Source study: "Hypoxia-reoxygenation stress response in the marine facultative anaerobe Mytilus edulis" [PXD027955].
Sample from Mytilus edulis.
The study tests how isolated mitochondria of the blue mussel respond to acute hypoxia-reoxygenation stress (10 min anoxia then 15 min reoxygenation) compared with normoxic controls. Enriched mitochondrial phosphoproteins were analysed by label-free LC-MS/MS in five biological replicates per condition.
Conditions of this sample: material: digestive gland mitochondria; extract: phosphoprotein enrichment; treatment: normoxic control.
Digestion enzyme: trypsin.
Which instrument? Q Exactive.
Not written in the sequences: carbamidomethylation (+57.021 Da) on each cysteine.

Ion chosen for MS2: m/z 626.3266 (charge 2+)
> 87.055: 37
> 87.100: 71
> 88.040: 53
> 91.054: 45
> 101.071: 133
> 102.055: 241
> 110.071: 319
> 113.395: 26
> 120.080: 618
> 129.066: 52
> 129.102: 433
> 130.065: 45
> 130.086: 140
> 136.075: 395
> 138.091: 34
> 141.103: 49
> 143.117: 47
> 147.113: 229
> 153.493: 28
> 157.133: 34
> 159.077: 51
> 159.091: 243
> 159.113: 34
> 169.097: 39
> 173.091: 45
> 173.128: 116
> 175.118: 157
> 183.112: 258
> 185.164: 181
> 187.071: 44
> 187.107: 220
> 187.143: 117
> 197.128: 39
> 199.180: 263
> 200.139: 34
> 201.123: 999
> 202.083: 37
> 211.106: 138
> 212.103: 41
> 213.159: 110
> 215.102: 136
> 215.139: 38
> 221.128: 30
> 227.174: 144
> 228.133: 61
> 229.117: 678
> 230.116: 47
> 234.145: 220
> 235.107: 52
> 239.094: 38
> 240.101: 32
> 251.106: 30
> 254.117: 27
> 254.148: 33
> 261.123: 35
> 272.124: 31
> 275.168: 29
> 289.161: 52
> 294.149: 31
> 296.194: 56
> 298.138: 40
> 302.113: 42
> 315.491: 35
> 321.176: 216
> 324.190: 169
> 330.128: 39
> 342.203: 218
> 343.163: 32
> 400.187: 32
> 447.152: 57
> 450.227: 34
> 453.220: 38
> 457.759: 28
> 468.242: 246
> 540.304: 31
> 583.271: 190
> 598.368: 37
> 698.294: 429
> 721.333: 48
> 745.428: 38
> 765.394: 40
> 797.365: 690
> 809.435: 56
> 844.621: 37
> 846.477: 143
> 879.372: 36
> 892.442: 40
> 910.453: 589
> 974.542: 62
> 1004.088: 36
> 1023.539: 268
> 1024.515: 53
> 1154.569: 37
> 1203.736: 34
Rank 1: EVILVDDFSSK, firm
Calculated mass: 1250.6394 Da
Error: -0.6 ppm
Bond coverage: 9 of 10
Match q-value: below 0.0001
From protein: Polypeptide N-acetylgalactosaminyltransferase (MEDL_68085, A0A8S3VJ61)
Location: 177-187
Observed mass: 1250.639 Da
Interpreted peaks:
| m/z | ion |
|---|---|
| 201.123 | a2 |
| 797.365 | y7 |
| 229.117 | b2 |
| 120.080 | immonium F |
| 910.453 | y8 |
| 129.102 | y1-H2O |
| 698.294 | y6 |
| 1023.539 | y9 |
| 199.180 | int. IL-CO |
| 468.242 | y4 |
| 102.055 | a1 |
| 147.113 | y1 |
| 187.107 | int. VD-CO |
| 234.145 | y2 |
| 342.203 | b3 |
| 321.176 | y3 |
| 583.271 | y5 |
| 185.164 | int. VI-CO |
| 324.190 | b3-H2O |
| 227.174 | int. IL |
| 130.086 | y1-NH3 |
| 211.106 | b2-H2O |
| 215.102 | int. VD |
| 213.159 | int. VI |
| 88.040 | immonium D |
| 235.107 | int. FS |
| 892.442 | y8-H2O |
| 330.128 | int. VDD |
| 450.227 | y4-H2O |